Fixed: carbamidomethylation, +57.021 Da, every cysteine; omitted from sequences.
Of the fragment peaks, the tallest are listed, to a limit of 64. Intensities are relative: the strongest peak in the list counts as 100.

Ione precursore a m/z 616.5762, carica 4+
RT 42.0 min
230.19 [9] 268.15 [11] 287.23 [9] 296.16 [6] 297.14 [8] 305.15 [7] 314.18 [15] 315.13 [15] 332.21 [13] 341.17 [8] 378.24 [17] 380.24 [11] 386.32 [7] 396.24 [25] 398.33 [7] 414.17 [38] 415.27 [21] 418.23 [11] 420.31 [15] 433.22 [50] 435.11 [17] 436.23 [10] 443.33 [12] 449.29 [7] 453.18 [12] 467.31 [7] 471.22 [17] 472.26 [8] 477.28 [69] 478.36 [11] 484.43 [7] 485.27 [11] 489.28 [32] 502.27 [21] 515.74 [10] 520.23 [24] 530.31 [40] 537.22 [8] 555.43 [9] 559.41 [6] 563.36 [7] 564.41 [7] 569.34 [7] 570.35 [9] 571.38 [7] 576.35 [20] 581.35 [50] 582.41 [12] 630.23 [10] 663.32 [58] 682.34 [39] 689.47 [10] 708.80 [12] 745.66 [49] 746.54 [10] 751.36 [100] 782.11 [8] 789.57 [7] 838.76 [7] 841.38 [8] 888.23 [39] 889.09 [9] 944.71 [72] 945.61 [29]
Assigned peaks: y21³⁺ (751.36); b17²⁺ (944.71); y5 (477.28); b12²⁺ or b18³⁺ (663.32); b19³⁺ (682.34); b16²⁺ (888.23); y6 (576.35); y4 (420.31); b8²⁺ (443.33); y5 iso1 (478.36); y7 (689.47); b17³⁺ (630.23); y11²⁺ (570.35); b3 (341.17); b15²⁺ (838.76)
Hits:
* VLQDAETKPQDVHDVVLVGGSTR (99%)
Formula: C105H175N31O37 | Precursor mass error: -0.3 ppm | Explained intensity: 39% | Stretches of unproven order: V1-L2, D4-K8, P9-V12, H13-V15, G20-R23

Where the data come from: The sample was sourced from Trypanosoma cruzi Dm28c. The study looks for protein interactors of the mRNA export factors TcSub2 and TceIF4AIII in Trypanosoma cruzi, to find new parts of the trypanosome mRNA maturation and export machinery. Each bait purification is paired with a wild-type control purification. Recorded for this sample: strain: Dm28c; genotype: wild type. Enzyme used for proteolysis: trypsin. MS instrument: LTQ Orbitrap XL ETD. The fragment scans are low resolution (about ±0.5 m/z).